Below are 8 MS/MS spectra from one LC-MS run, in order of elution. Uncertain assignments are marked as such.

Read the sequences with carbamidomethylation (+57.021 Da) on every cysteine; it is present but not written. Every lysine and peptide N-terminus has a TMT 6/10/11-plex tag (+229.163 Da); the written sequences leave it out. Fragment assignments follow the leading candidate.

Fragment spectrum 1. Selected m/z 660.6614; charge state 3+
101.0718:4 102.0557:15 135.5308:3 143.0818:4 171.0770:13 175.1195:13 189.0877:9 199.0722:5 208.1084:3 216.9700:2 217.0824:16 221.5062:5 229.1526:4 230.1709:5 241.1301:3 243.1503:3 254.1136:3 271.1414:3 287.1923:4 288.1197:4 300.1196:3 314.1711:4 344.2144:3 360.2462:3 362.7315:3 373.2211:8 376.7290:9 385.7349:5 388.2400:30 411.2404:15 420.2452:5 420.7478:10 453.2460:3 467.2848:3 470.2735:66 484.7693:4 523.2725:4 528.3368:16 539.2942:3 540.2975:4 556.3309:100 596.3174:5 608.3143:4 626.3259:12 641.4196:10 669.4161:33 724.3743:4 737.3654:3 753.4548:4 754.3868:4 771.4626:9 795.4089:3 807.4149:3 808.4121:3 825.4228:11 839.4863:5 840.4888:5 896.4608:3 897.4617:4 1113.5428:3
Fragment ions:
| m/z | ion |
|---|---|
| 175.1195 | y1 +R |
| 373.2211 | y3 +PT |
| 470.2735 | y4 +P |
| 287.1923 | b1 +G |
| 388.2400 | b2 +T |
| 556.3309 | b4 +PA |
| 669.4161 | b5 +L |
| 453.2460 | y4-NH3 |
| 539.2942 | y5-H3PO4 |
| 626.3259 | y6-H3PO4 |
| 754.3868 | y7-H3PO4 |
| 825.4228 | y8-H3PO4 |
| 896.4608 | y9-H3PO4 |
| 467.2848 | b3-H2O |
| 839.4863 | b7-H2O |
| 360.2462 | a2 |
| 528.3368 | a4 |
| 641.4196 | a5 |
| 143.0818 | internal-AA |
| 171.0770 | internal-TS-H2O |
| 189.0877 | internal-TS |
| 199.0722 | internal-SE-H2O |
| 217.0824 | internal-SE |
| 271.1414 | internal-AAQ |
| 288.1197 | internal-SEA |
| 101.0718 | imm. Q |
| 102.0557 | imm. E |
| 230.1709 | cleaved tag |
| 897.4617 | y9-H3PO4 iso1 |
Best candidate: GTPALTSEAAQSS[Phospho]PPTR
Match probability: 0.90
Alternative assignments: GTPALTSEAAQS[Phospho]SPPTR (prob. 0.05)
The doubt is over which residue is modified.
Bond coverage: 7 of 16; Protein match: Ras-associating and dilute domain-containing protein (Radil, Q69Z89); Order taken from the database: P3-A4, T6-S13, P15-T16

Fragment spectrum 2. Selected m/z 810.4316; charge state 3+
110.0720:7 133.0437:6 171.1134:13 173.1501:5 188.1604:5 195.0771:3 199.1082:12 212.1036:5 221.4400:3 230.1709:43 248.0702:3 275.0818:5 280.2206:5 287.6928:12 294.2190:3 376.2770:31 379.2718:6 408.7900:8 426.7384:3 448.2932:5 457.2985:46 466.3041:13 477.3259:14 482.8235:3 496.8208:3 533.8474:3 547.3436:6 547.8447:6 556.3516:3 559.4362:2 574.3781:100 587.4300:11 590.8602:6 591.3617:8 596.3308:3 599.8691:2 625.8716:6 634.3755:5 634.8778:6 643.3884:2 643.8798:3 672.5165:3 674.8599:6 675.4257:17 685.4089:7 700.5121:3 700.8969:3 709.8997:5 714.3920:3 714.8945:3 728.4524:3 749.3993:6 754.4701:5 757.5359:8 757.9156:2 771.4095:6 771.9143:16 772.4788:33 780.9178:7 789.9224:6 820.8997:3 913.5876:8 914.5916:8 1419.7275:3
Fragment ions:
| m/z | ion |
|---|---|
| 376.2770 | y1 +K |
| 477.3259 | y2 +T |
| 574.3781 | y3 +P |
| 287.6928 | y3++ |
| 675.4257 | y4 +T |
| 772.4788 | y5 +P |
| 587.4300 | b1 +K |
| 294.2190 | b1++ |
| 700.5121 | b2 +L |
| 757.5359 | b3 +G |
| 379.2718 | b3++ |
| 754.4701 | y5-H2O |
| 913.5876 | b5-H3PO4 |
| 457.2985 | b5-H3PO4++ |
| 556.3516 | b7-H3PO4++ |
| 596.3308 | b7-H2O++ |
| 599.8691 | b8-H3PO4++ |
| 820.8997 | b11-NH3++ |
| 559.4362 | a1 |
| 672.5165 | a2 |
| 171.1134 | internal-LG |
| 199.1082 | internal-PT |
| 212.1036 | internal-NP |
| 248.0702 | internal-SC |
| 275.0818 | internal-CN |
| 133.0437 | imm. C(cam) |
| 230.1709 | cleaved tag |
| 914.5916 | b5-H3PO4 iso1 |
Best candidate: KLGSS[Phospho]PTSSCNPTPTK
Match probability: 0.85
Alternative assignments: KLGS[Phospho]SPTSSCNPTPTK (prob. 0.05); KLGSSPT[Phospho]SSCNPTPTK (prob. 0.05)
The doubt is over which residue is modified.
Bond coverage: 8 of 15; Protein match: Cytospin-B (Specc1, Q5SXY1); Order taken from the database: S4-N11

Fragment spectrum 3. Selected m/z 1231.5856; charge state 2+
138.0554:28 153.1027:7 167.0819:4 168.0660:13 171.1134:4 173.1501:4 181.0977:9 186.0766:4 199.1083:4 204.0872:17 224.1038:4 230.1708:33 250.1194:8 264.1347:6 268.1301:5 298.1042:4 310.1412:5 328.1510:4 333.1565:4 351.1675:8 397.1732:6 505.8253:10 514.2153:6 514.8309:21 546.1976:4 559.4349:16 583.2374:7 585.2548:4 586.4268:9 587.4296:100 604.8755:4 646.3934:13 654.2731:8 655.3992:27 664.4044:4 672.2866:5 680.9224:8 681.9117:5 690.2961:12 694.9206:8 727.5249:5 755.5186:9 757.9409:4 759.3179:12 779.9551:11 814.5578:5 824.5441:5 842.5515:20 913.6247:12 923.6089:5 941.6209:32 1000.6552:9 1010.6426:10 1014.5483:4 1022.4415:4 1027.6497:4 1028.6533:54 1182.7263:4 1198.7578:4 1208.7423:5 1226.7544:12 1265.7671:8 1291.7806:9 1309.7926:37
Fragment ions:
| m/z | ion |
|---|---|
| 690.2961 | y7 |
| 587.4296 | b1 +K |
| 755.5186 | b3 +PA |
| 842.5515 | b4 +S |
| 941.6209 | b5 +V |
| 1028.6533 | b6 +S |
| 1226.7544 | b8 +PT |
| 672.2866 | y7-H2O |
| 759.3179 | y8-H3PO4 |
| 824.5441 | b4-H2O |
| 923.6089 | b5-H2O |
| 1010.6426 | b6-H2O |
| 1208.7423 | b8-H2O |
| 1309.7926 | b9-H3PO4 |
| 655.3992 | b9-H3PO4++ |
| 559.4349 | a1 |
| 727.5249 | a3 |
| 814.5578 | a4 |
| 913.6247 | a5 |
| 1000.6552 | a6 |
| 1198.7578 | a8 |
| 171.1134 | internal-PT-CO |
| 181.0977 | internal-PT-H2O |
| 199.1083 | internal-PT |
| 310.1412 | internal-PTE-H2O |
| 328.1510 | internal-PTE |
| 514.2153 | internal-PTEGE |
| 585.2548 | internal-PTEGEA |
| 230.1708 | cleaved tag |
Best candidate: KPASVSPTT[Phospho]PTS[Phospho]PTEGEAS
Match probability: 0.80
Alternative assignments: KPASVSPT[Phospho]TPTS[Phospho]PTEGEAS (prob. 0.10)
The doubt is over which residue is modified.
Protein match: Cytoplasmic dynein 1 light intermediate chain 1 (Dync1li1, Q8R1Q8)

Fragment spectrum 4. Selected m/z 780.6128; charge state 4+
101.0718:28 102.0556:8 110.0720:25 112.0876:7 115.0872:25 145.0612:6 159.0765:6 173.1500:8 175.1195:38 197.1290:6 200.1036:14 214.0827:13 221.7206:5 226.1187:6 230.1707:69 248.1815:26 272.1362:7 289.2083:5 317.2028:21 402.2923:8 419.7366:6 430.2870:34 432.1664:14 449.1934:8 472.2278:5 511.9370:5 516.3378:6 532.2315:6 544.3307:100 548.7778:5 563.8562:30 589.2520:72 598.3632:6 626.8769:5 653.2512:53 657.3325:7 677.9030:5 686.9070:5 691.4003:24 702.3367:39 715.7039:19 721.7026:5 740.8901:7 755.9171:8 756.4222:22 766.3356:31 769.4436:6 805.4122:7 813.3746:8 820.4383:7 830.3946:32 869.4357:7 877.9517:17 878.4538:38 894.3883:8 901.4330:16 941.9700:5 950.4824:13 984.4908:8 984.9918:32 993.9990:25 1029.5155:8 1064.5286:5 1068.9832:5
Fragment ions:
| m/z | ion |
|---|---|
| 175.1195 | y1 +R |
| 449.1934 | y3 +CN |
| 653.2512 | y5 +GM[Oxidation] |
| 766.3356 | y6 +L |
| 894.3883 | y7 +Q |
| 317.2028 | b1 +S |
| 430.2870 | b2 +L |
| 544.3307 | b3 +N |
| 769.4436 | b5 +PQ |
| 563.8562 | b6++ +K |
| 869.4357 | b11++ |
| 272.1362 | y2-NH3 |
| 432.1664 | y3-NH3 |
| 532.2315 | y4-CH4SO |
| 589.2520 | y5-CH4SO |
| 702.3367 | y6-CH4SO |
| 830.3946 | y7-CH4SO |
| 901.4330 | y8-CH4SO |
| 598.3632 | b7-H3PO4++ |
| 626.8769 | b8-H3PO4++ |
| 691.4003 | b9-H3PO4++ |
| 755.9171 | b10-H3PO4++ |
| 820.4383 | b11-H3PO4++ |
| 877.9517 | b12-H3PO4++ |
| 1064.5286 | b17-H3PO4++ |
| 289.2083 | a1 |
| 402.2923 | a2 |
| 516.3378 | a3 |
| 145.0612 | internal-SG |
| 159.0765 | internal-SA |
| 200.1036 | internal-AQ |
| 226.1187 | internal-PQ |
| 101.0718 | imm. Q |
| 102.0556 | imm. E |
| 112.0876 | imm. R-NH3 |
| 230.1707 | cleaved tag |
Best candidate: SLNPQKS[Phospho]GEEEDSGSAAQLGM[Oxidation]CNR
Match probability: 0.99
Bond coverage: 11 of 23; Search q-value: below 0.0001; Protein match: Huntingtin (Htt, P42859); Order taken from the database: P4-Q5, S7-E11, D12-A17, G20-M21, C22-N23

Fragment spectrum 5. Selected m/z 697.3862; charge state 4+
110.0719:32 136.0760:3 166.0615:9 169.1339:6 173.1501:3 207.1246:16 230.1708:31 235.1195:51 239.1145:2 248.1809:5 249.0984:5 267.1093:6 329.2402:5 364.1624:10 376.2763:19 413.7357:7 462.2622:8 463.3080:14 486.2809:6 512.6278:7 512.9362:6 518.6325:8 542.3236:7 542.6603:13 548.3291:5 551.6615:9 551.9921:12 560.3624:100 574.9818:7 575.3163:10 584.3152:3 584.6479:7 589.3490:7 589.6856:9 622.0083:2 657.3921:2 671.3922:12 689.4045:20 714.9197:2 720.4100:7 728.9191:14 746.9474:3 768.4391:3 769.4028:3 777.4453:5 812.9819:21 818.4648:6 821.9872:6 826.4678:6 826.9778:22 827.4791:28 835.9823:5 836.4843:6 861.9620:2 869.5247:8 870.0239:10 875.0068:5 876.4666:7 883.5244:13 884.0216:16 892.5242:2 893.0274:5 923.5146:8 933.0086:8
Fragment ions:
| m/z | ion |
|---|---|
| 376.2763 | y1 +K |
| 463.3080 | y2 +S |
| 560.3624 | y3 +P |
| 689.4045 | y4 +E |
| 826.4678 | y5 +H |
| 413.7357 | y5++ |
| 923.5146 | y6 +P |
| 462.2622 | y6++ |
| 329.2402 | b1 +V |
| 584.3152 | b12+++ |
| 622.0083 | b13+++ +L |
| 671.3922 | y4-H2O |
| 728.9191 | b10-H3PO4++ |
| 777.4453 | b11-H3PO4++ |
| 826.9778 | b12-H3PO4++ |
| 883.5244 | b13-H3PO4++ |
| 207.1246 | internal-PH-CO |
| 235.1195 | internal-PH |
| 239.1145 | internal-HE-CO |
| 249.0984 | internal-HE-H2O |
| 267.1093 | internal-HE |
| 364.1624 | internal-PHE |
| 110.0719 | imm. H |
| 230.1708 | cleaved tag |
| 827.4791 | b12-H3PO4++ iso1 |
| 884.0216 | b13-H3PO4++ iso1 |
Best candidate: VRANSKSEGS[Phospho]PVLPHEPSK
Match probability: 0.70
Alternative assignments: VRANSKS[Phospho]EGSPVLPHEPSK (prob. 0.15); VRANS[Phospho]KSEGSPVLPHEPSK (prob. 0.10)
The doubt is over which residue is modified.
Protein match: Traf2 and NCK-interacting protein kinase (Tnik, P83510)

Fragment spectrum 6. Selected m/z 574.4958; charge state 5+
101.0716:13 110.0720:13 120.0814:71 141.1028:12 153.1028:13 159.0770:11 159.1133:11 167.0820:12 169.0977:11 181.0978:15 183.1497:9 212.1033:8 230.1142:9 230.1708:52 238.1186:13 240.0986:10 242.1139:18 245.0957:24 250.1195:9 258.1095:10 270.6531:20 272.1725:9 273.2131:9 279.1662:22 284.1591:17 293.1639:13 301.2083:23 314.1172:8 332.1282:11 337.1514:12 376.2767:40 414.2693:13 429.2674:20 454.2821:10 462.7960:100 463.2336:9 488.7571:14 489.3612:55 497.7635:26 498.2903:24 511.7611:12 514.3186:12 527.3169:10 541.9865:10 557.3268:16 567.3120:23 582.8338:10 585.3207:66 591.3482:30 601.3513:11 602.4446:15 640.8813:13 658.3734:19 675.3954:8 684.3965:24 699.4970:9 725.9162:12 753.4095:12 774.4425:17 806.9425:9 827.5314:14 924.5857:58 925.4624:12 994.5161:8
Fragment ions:
| m/z | ion |
|---|---|
| 272.1725 | y2 +PR |
| 827.5314 | y5 +PTK |
| 414.2693 | y5++ |
| 924.5857 | y6 +P |
| 462.7960 | y6++ |
| 527.3169 | y7++ +E |
| 591.3482 | y8++ +Q |
| 640.8813 | y9++ +V |
| 684.3965 | y10++ +S |
| 301.2083 | b1 +A |
| 429.2674 | b2 +Q |
| 454.2821 | y6-NH3++ |
| 582.8338 | y8-NH3++ |
| 675.3954 | y10-H2O++ |
| 498.2903 | b3-H3PO4 |
| 585.3207 | b4-H3PO4 |
| 753.4095 | b6-H3PO4 |
| 273.2131 | a1 |
| 141.1028 | internal-PA-CO |
| 159.0770 | internal-AS |
| 169.0977 | internal-PA |
| 212.1033 | internal-ASA-H2O |
| 230.1142 | internal-ASA |
| 240.0986 | internal-QE-H2O |
| 245.0957 | internal-PM[Oxidation] |
| 258.1095 | internal-QE |
| 314.1172 | internal-PM[Oxidation]S-H2O |
| 332.1282 | internal-PM[Oxidation]S |
| 101.0716 | imm. Q |
| 120.0814 | imm. F |
| 230.1708 | cleaved tag |
Best candidate: AQS[Phospho]SPASATFPM[Oxidation]SVQEPPTKPR
Match probability: 0.60
Alternative assignments: AQSS[Phospho]PASATFPM[Oxidation]SVQEPPTKPR (prob. 0.40)
The doubt is over which residue is modified.
Protein match: Histone deacetylase 4 (Hdac4, Q6NZM9)

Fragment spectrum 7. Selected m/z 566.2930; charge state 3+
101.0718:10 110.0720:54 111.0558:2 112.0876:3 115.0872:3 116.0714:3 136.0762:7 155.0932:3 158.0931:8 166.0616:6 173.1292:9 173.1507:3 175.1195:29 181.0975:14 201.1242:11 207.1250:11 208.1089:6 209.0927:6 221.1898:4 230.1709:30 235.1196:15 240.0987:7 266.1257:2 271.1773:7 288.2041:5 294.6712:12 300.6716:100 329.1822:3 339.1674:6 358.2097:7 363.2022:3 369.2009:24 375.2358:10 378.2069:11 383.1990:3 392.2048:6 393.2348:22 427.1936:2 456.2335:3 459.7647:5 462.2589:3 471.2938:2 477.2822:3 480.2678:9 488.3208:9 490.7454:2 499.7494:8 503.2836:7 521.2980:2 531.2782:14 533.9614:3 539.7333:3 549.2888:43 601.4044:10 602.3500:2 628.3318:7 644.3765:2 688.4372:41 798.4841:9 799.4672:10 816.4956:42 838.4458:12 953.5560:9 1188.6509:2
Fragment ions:
| m/z | ion |
|---|---|
| 175.1195 | y1 +R |
| 288.2041 | y2 +I |
| 375.2358 | y3 +S |
| 488.3208 | y4 +L |
| 601.4044 | y5 +L |
| 688.4372 | y6 +S |
| 816.4956 | y7 +Q |
| 953.5560 | y8 +H |
| 477.2822 | y8++ |
| 393.2348 | b1 +Y |
| 480.2678 | b2 +S |
| 158.0931 | y1-NH3 |
| 271.1773 | y2-NH3 |
| 358.2097 | y3-NH3 |
| 471.2938 | y4-NH3 |
| 798.4841 | y7-H2O |
| 799.4672 | y7-NH3 |
| 462.2589 | b2-H2O |
| 549.2888 | b3-H3PO4 |
| 392.2048 | b5-H3PO4++ |
| 456.2335 | b6-H3PO4++ |
| 499.7494 | b7-H3PO4++ |
| 539.7333 | b7-H2O++ |
| 173.1292 | internal-SL-CO |
| 201.1242 | internal-SL |
| 207.1250 | internal-PH-CO |
| 235.1196 | internal-PH |
| 266.1257 | internal-HQ |
| 329.1822 | internal-QSL |
| 101.0718 | imm. Q |
| 110.0720 | imm. H |
| 112.0876 | imm. R-NH3 |
| 136.0762 | imm. Y |
| 230.1709 | cleaved tag |
Best candidate: YSS[Phospho]PHQSLLSIR
Match probability: 0.98
Bond coverage: 10 of 11; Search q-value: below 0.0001; Protein match: Sodium channel protein type 1 subunit alpha (Scn1a, A2APX8); Order taken from the database: S3-P4

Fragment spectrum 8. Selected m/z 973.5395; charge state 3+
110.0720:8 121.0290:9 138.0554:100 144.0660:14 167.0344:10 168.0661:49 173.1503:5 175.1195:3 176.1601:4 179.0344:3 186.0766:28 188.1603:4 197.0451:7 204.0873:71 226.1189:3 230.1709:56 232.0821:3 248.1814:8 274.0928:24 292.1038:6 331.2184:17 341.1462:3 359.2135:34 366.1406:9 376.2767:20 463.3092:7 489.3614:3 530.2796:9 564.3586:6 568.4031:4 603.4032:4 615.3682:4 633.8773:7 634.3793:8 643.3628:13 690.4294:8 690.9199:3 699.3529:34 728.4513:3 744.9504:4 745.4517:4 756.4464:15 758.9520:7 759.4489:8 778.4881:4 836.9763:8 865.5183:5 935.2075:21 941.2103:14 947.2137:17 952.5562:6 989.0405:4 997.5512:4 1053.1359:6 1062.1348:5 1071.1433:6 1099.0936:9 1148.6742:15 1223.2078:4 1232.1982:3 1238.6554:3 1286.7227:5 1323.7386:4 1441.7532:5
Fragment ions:
| m/z | ion |
|---|---|
| 376.2767 | y1 +K |
| 463.3092 | y2 +S |
| 564.3586 | y3 +T |
| 778.4881 | y5 +TL |
| 865.5183 | y6 +S |
| 952.5562 | y7 +S |
| 1148.6742 | y9 +PV |
| 359.2135 | b1 +E |
| 699.3529 | b4 +PQD |
| 633.8773 | b7++ +PLK |
| 758.9520 | b9++ +LH |
| 836.9763 | b11-H3PO4++ |
| 331.2184 | a1 |
| 341.1462 | internal-PQD |
| 568.4031 | internal-PLK |
| 110.0720 | imm. H |
| 230.1709 | cleaved tag |
| 634.3793 | b7++ iso1 |
| 759.4489 | b9++ iso1 |
Best candidate: EPQDPLKLHSS[Phospho]PVSSTLTSK
Match probability: 0.85
Alternative assignments: EPQDPLKLHS[Phospho]SPVSSTLTSK (prob. 0.10)
The doubt is over which residue is modified.
Bond coverage: 11 of 19; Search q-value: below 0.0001; Protein match: Protein bassoon (Bsn, O88737); Order taken from the database: P2-D4, P5-K7, L8-H9, S10-S11, P12-V13, T16-L17

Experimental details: Species: Mus musculus. Proteins were proteolysed with trypsin. MS2 fragmentation method: HCD.